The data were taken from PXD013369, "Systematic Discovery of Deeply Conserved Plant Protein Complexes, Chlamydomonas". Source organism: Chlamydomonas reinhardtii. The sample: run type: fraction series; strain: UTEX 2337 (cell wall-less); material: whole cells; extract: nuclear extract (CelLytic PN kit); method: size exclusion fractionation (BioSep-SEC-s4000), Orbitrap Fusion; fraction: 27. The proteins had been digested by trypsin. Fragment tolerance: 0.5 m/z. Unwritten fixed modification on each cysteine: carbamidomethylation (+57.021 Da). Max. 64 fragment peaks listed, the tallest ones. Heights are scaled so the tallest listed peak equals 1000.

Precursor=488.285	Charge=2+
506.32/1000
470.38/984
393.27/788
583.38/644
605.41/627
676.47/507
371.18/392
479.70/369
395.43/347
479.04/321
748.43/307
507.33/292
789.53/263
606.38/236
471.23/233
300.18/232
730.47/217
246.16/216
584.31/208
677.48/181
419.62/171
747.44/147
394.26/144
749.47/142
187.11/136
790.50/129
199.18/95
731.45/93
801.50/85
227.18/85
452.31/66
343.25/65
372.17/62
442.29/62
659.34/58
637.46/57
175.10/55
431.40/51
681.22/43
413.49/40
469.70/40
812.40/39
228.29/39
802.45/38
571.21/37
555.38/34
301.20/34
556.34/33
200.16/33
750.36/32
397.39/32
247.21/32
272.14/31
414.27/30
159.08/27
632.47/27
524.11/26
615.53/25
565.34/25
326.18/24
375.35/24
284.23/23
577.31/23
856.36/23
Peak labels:
159.08  a2
175.10  y1
187.11  b2
246.16  y2
272.14  a3
300.18  b3
343.25  a4
371.18  b4
372.17  b4 isotope
375.35  y3-H2O
393.27  y3
394.26  y3 isotope
395.43  y7++
442.29  a5
452.31  b5-H2O
470.38  b5
471.23  b5 isotope
479.70  precursor-H2O++
506.32  y4
507.33  y4 isotope
555.38  a6
565.34  b6-H2O
583.38  b6
584.31  b6 isotope
605.41  y5
606.38  y5 isotope
659.34  y6-NH3
676.47  y6
677.48  y6 isotope
730.47  b7
731.45  b7 isotope
789.53  y7
790.50  y7 isotope
801.50  b8
802.45  b8 isotope
Possible identities:
  GELAVLFAR (confidence 99%)
Modified residues: none
Calculated monoisotopic mass: 974.5549 Da
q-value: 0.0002
Organism: Chlamydomonas reinhardtii
Precursor neutral mass: 974.555 Da